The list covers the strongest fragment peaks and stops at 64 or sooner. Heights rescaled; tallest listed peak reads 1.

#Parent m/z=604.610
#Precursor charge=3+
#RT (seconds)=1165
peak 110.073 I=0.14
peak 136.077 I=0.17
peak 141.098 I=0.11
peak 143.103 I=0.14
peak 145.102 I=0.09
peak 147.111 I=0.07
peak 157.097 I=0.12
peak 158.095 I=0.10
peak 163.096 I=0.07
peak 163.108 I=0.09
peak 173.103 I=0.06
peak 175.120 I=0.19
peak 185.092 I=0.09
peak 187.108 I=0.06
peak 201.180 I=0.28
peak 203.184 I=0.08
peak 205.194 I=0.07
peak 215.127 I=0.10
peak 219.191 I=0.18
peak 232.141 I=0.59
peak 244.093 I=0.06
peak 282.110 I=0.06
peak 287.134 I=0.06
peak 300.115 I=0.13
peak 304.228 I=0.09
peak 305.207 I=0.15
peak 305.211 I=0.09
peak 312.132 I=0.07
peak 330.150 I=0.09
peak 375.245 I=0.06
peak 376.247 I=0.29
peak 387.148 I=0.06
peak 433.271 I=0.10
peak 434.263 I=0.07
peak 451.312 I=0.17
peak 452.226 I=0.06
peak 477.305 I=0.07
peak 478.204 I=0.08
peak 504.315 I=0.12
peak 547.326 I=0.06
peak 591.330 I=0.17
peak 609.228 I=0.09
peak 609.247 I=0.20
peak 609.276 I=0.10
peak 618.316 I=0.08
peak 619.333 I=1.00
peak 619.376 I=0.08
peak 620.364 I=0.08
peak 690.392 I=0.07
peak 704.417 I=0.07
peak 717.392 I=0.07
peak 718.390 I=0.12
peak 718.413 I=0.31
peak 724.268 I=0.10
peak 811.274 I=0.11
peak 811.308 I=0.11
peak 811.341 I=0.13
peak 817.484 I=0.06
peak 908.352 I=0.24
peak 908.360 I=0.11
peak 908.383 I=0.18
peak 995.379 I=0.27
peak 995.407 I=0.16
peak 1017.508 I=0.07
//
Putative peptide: (+304.21)-AGADVVSPSDMMDGR
Chance of being right: 99%
Modifications: an iTRAQ 8-plex tag on the N-terminus | Formula: C66[13C]7H122N21[15N]O27S2 | Calculated monoisotopic mass: 1810.8496 Da | Matched intensity: 47% | Bond coverage: 13 of 14 | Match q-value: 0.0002
Peak annotations: int(SP-CO) 157.097, y1-NH3 158.095, y1 175.120, int(SP) 185.092, int(VS) 187.108, y2 232.141, int(GAD) 244.093, cleaved tag 305.211, b1 376.247, int(SPSD) 387.148, b2 433.271, y4 478.204, b3 504.315, y5 609.247, b4 619.333, b5 718.413, y6 724.268, y7 811.308, b6 817.484, y8 908.360, y9 995.379

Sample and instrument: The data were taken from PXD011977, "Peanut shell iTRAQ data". Species of origin: Arachis hypogaea. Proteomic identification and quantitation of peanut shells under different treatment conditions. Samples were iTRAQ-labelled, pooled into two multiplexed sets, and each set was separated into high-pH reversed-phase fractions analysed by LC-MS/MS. Conditions of this sample: run type: fraction series; material: shell; extract: high-pH reversed-phase peptide fraction; itraq channels: mixed treatment conditions. Digestion enzyme: trypsin. For these measurements the instrument was TripleTOF 5600.